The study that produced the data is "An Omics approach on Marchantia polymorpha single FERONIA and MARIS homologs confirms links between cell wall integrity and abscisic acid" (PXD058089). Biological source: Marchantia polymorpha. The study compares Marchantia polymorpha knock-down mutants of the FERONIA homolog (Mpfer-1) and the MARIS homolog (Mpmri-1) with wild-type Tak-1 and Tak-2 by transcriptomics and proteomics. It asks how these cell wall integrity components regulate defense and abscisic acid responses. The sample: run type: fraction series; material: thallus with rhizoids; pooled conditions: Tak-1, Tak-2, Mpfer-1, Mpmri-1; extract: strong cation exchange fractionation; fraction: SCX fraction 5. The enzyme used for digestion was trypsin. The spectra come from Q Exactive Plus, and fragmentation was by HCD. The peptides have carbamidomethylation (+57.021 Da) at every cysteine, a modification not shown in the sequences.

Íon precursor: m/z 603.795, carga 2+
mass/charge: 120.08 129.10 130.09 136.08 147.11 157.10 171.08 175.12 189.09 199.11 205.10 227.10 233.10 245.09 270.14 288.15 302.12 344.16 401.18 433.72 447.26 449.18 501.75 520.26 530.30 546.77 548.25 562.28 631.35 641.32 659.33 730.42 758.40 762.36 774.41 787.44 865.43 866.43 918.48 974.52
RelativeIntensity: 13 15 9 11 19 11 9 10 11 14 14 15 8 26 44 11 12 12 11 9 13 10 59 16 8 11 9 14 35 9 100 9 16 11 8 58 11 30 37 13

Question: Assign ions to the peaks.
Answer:
120.08	imm F
129.10	y1-H2O
130.09	y1-NH3
147.11	y1
205.10	b2
302.12	internal GPM[+15.9949]
344.16	internal PM[+15.9949]V
401.18	internal GPM[+15.9949]V
447.26	y5
449.18	b4
501.75	y10^2+
520.26	a5
548.25	b5
562.28	y6
641.32	y7-H2O
659.33	y7
758.40	y8

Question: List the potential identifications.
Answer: FGPM[+15.9949]VPN[+0.9840]GGSVK, 0.95

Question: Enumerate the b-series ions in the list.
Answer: b2, b4 and b5.

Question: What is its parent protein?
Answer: Bet v I/Major latex protein domain-containing protein (AXG93_4776s1200, A0A176VV36), residues 56 to 67.